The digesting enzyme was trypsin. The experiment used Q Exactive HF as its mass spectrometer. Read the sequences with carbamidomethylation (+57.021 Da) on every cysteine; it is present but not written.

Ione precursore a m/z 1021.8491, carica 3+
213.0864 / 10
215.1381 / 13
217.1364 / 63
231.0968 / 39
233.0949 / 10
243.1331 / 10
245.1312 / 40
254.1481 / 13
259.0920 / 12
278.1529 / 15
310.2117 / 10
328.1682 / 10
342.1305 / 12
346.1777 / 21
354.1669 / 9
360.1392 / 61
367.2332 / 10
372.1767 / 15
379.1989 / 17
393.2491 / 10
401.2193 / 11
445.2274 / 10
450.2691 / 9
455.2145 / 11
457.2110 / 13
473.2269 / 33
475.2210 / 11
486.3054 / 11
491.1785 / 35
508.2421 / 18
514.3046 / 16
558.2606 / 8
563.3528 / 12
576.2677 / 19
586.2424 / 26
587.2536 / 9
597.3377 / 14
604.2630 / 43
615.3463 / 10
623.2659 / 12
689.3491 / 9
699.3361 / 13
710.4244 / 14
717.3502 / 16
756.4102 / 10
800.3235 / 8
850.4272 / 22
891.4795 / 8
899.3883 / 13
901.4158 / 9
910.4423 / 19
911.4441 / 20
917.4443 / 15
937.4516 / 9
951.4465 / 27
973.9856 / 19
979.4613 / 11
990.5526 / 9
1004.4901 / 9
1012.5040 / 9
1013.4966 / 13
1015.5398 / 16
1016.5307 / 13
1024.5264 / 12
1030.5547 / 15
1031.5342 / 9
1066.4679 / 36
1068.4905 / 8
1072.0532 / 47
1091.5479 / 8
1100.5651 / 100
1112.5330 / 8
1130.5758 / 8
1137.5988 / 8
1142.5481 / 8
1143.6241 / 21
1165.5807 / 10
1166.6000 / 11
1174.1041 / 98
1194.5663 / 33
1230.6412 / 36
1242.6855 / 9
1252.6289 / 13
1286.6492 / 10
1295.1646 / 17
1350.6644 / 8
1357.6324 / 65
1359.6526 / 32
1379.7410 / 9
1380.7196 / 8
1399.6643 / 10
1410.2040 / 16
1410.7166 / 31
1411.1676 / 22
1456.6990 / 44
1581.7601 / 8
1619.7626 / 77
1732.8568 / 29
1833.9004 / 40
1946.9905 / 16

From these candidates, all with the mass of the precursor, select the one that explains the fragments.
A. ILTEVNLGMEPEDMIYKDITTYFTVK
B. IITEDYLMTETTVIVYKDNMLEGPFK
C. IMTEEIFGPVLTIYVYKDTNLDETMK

C.

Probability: 99%
Matched peaks: y2 = 278.15 | y3 = 379.20 | y4 = 508.24 | y5 = 623.27 | y8 = 951.45 | y9 = 1066.47 | y10 = 1194.57 | y11 = 1357.63 | y12 = 1456.70 | y13 = 1619.76 | y14 = 1732.86 | y15 = 1833.90 | y15^2 = 917.44 | y16 = 1946.99 | y16^2 = 973.99 | y18^2 = 1072.05 | y19^2 = 1100.57 | y20^2 = 1174.10 | y22^2 = 1295.16 | y24^2 = 1410.20 | b2 = 245.13 | b3 = 346.18 | b4 = 475.22 | b5 = 604.26 | b6 = 717.35 | b11 = 1230.64 | y19-18^2 = 1091.55 | y20-17^2 = 1165.58 | y22-17^2 = 1286.65 | y23-18^2 = 1350.66 | b3-18 = 328.17 | b4-18 = 457.21 | b6-18 = 699.34 | a2 = 217.14 | a5 = 576.27 | a6 = 689.35 | int(TE-18) = 213.09 | int(LT) = 215.14 | int(TE) = 231.10 | int(MT) = 233.09 | int(EI) = 243.13 | int(GPV) = 254.15 | int(EE) = 259.09 | int(PVL) = 310.21 | int(TEE-18) = 342.13 | int(EEI-18) = 354.17 | int(TEE) = 360.14 | int(GPVL) = 367.23 | int(EEI) = 372.18 | int(FGPV) = 401.22 | int(TEEI) = 473.23 | int(MTEE) = 491.18 | y24^2 isotope = 1410.72